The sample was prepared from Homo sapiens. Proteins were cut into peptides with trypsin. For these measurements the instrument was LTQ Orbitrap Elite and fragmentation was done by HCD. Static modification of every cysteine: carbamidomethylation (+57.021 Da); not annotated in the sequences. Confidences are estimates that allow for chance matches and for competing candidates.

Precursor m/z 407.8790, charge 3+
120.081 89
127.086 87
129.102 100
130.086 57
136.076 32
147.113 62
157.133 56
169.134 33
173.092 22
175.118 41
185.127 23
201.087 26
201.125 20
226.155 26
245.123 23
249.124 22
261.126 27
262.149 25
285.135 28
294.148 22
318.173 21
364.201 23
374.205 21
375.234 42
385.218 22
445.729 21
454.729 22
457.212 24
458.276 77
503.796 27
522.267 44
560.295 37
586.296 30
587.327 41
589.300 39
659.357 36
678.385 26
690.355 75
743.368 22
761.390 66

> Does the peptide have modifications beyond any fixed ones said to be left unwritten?
The answer is no.

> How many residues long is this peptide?
It contains 11 residues.

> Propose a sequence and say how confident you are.
1. LAEFATGNDRK | secure

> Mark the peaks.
{"120.081": "imm. F", "129.102": "y1-18", "130.086": "y1-17", "147.113": "y1", "157.133": "a2", "185.127": "b2", "445.729": "y8-18^2", "454.729": "y8^2", "589.300": "y5", "690.355": "b7", "743.368": "y7-18", "761.390": "y7"}

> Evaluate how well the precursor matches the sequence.
The calculated m/z comes out at 407.8789, for an error of +0.2 ppm.

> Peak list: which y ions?
y1, y5, y7 and y8.

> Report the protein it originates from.
14-3-3 protein epsilon (YWHAE, P62258), residues 132 to 142.